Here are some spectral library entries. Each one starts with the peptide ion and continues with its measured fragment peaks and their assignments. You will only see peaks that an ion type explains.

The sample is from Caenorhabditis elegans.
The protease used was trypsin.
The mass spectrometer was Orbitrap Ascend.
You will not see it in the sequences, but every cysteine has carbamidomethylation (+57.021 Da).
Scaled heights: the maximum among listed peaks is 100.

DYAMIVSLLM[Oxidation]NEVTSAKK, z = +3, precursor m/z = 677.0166
129.102	4	y1-18
130.086	2	y1-17
136.076	10	immonium Y
147.113	3	y1
175.089	2	internal AM-28
185.165	4	internal IV-28
187.107	2	internal VS
200.140	2	internal AK
201.123	3	internal SL
203.085	7	internal AM
213.159	3	internal IV
217.137	4	internal MI-28
245.132	7	internal MI
251.102	100	a2
275.207	3	y2
279.097	41	b2
282.181	4	internal IVS-18
300.192	3	internal IVS
316.169	8	internal AMI
350.134	40	b3
366.149	2	internal YAM
433.278	5	y4
481.176	8	b4
512.262	2	y9(2+)
534.326	6	y5
536.805	2	y10-64(2+)
568.803	6	y10(2+)
594.258	3	b5
625.345	6	y11(2+)
633.392	4	y6
668.860	24	y12(2+)
671.017	2	p-18(3+)
686.396	5	y13-64(2+)
718.394	43	y13(2+)
742.937	5	y14-64(2+)
762.437	2	y7
774.936	33	y14(2+)
808.458	5	y15-64(2+)
840.456	36	y15(2+)
843.976	7	y16-64(2+)
867.468	2	y16-17(2+)
875.975	53	y16(2+)
876.477	72	y8
959.519	7	y9-64
1023.512	17	y9
1136.596	14	y10
1249.679	4	y11
1272.714	3	y12-64
1336.713	15	y12
1435.783	3	y13
Confidence in the match: 0.99